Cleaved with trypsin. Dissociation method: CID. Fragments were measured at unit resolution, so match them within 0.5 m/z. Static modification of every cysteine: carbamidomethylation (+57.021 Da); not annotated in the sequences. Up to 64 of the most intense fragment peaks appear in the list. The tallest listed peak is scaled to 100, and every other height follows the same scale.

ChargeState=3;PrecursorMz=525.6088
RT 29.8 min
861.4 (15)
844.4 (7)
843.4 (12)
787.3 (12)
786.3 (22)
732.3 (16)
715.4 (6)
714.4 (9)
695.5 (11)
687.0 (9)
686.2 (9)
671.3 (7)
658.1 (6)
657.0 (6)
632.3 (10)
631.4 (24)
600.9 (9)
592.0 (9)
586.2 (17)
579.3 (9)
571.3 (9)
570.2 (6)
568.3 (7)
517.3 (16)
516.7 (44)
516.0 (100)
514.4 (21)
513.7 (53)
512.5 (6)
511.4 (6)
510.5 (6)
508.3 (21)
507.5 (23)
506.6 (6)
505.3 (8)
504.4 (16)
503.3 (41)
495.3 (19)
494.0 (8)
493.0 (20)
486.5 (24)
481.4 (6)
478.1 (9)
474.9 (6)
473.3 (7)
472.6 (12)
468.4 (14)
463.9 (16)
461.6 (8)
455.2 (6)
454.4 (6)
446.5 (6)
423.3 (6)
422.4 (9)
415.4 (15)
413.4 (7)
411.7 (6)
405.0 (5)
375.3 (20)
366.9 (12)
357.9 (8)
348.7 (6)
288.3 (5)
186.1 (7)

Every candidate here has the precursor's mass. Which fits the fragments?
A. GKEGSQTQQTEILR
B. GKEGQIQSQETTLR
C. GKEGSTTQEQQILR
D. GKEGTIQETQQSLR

Answer: D

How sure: almost certain, 99%
What each peak is: [(186.1, "b(2)"), (288.3, "y(2)"), (348.7, "b(7)-H2O++"), (357.9, "b(7)++"), (366.9, "y(6)++"), (375.3, "y(3)"), (422.4, "b(8)++ or y(7)-H2O++"), (463.9, "b(9)-H2O++"), (472.6, "b(9)++"), (473.3, "b(5)"), (495.3, "y(8)++"), (503.3, "y(4)"), (504.4, "y(4) M+1"), (568.3, "b(6)-H2O"), (586.2, "b(6)"), (592.0, "b(11)-H2O++"), (600.9, "b(11)++"), (631.4, "y(5)"), (632.3, "y(5) M+1"), (695.5, "y(12)++"), (714.4, "b(7)"), (732.3, "y(6)"), (843.4, "b(8)"), (861.4, "y(7)")]